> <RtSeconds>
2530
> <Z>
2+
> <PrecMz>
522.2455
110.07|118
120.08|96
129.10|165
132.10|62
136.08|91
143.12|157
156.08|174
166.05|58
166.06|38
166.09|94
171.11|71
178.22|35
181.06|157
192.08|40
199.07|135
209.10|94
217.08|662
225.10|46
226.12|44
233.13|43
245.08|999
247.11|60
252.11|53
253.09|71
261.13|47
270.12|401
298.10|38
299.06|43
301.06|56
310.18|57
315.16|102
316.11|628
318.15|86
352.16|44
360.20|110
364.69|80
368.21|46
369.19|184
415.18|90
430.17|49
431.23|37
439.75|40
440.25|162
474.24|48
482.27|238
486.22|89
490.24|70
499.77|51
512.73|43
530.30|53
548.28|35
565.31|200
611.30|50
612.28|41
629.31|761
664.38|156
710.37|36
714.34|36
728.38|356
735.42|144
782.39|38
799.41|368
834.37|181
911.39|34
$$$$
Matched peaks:
| m/z | ion |
|---|---|
| 245.08 | b2 |
| 629.31 | y5 |
| 217.08 | a2 |
| 316.11 | b3 |
| 270.12 | y2 |
| 799.41 | y7 |
| 728.38 | y6 |
| 482.27 | y4 |
| 565.31 | y5-CH4SO |
| 369.19 | y3 |
| 156.08 | y1 |
| 143.12 | AV-CO internal |
| 664.38 | y6-CH4SO |
| 735.42 | y7-CH4SO |
| 110.07 | imm. H |
| 360.20 | VM(ox)L internal |
| 315.16 | y5^2 |
| 415.18 | b4 |
| 318.15 | AVM(ox) internal |
| 364.69 | y6^2 |
| 171.11 | AV internal |
| 253.09 | y2-NH3 |
| 490.24 | precursor-CH4SO^2 |
| 247.11 | VM(ox) internal |
| 252.11 | y2-H2O |
| 474.24 | M(ox)LVN internal |
| 261.13 | M(ox)L internal |
| 352.16 | y3-NH3 |
| 233.13 | M(ox)L-CO internal |
| 612.28 | y5-NH3 |
| 782.39 | y7-NH3 |
| 298.10 | b3-H2O |
| 431.23 | AVM(ox)L internal |
| 710.37 | b7-CH4SO |
Best match: DEAVM(ox)LVNH, probability 0.99
Explained intensity: 75%; Bonds covered: 7 of 8; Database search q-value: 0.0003

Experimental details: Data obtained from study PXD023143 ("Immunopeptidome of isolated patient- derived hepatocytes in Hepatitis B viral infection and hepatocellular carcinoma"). The material is from Homo sapiens. Experimental condition: extract: HLA-I bound peptides (immunoprecipitation). Was there a digestion step? No, the peptides were measured without protease treatment. Instrument = Orbitrap Fusion Lumos; fragmentation = HCD.